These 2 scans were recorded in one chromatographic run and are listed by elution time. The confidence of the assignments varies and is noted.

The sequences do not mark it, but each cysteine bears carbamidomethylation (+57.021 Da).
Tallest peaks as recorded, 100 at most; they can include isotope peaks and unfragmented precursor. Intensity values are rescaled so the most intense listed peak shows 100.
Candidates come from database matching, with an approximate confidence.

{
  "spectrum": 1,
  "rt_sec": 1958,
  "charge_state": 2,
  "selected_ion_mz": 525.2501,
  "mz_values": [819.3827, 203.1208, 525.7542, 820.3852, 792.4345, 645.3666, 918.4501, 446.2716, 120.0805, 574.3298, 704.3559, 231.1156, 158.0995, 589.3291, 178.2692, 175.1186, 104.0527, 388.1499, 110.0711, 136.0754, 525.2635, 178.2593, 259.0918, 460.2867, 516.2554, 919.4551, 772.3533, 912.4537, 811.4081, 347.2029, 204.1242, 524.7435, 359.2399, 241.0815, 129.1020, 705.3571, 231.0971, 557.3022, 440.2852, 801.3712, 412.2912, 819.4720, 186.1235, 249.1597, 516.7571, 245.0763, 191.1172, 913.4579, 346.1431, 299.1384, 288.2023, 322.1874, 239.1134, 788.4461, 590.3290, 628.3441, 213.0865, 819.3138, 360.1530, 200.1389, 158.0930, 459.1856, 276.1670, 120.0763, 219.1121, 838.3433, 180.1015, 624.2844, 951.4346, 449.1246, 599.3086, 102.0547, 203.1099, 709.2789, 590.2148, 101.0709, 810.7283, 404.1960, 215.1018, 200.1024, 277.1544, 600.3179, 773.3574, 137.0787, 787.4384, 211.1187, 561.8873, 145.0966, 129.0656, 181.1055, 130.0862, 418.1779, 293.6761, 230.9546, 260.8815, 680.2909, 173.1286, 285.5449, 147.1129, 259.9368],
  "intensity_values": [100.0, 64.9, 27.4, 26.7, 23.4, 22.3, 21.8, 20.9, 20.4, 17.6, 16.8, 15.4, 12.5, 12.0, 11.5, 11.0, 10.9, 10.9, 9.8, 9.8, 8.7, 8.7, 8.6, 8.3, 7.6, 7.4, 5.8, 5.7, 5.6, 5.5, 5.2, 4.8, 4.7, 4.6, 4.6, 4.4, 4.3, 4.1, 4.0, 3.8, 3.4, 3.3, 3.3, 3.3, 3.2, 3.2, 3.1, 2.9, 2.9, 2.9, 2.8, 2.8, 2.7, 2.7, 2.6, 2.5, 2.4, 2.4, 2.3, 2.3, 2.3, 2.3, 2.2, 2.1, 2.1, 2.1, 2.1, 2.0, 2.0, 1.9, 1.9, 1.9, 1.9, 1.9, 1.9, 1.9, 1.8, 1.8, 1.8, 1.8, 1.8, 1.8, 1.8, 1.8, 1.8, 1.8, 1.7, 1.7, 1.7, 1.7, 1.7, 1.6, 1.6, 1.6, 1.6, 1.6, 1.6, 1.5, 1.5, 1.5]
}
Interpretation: MVDDELATR (prob. 99%)
What each peak is: y7 = 819.3827 | a2 = 203.1208 | y7 13C = 820.3852 | y8 = 918.4501 | y6 = 704.3559 | b2 = 231.1156 | y5 = 589.3291 | y1 = 175.1186 | imm(M) = 104.0527 | y4 = 460.2867 | y8 13C = 919.4551 | y3 = 347.2029 | a2 13C = 204.1242 | y6 13C = 705.3571 | y7-H2O = 801.3712 | internal DE = 245.0763 | b3 = 346.1431 | y5 13C = 590.3290 | y1-NH3 = 158.0930 | y2 = 276.1670 | imm(E) = 102.0547 | b5 = 590.2148 | internal VD = 215.1018

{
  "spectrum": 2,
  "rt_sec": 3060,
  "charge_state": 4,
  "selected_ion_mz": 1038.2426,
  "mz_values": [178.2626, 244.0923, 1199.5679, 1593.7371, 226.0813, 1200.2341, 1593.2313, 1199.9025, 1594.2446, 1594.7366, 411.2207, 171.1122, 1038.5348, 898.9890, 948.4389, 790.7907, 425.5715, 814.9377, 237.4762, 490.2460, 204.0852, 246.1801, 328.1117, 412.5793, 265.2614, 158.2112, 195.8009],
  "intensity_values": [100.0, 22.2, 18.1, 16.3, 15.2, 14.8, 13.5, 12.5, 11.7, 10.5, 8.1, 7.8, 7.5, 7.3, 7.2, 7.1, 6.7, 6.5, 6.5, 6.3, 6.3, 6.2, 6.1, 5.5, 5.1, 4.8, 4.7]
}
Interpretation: ENIPTPALEPQTTVIHNPDGNKESTESSNTTIEDEDVK (prob. 60%)
What each peak is: b2 = 244.0923 | y29²⁺ 13C = 1593.7371 | b2-H2O = 226.0813 | y29²⁺ = 1593.2313 | y29²⁺ 13C2 = 1594.2446 | y29²⁺ 13C3 = 1594.7366 | internal PALE = 411.2207 | y8 = 948.4389 | y4 = 490.2460 | y2 = 246.1801

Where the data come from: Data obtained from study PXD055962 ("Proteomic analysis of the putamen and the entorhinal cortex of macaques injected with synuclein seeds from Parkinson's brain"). Recorded for this sample: organism: Papio (baboon). Cleavage enzyme: trypsin. The mass spectrometer used was Orbitrap Fusion Lumos, with HCD as the fragmentation method.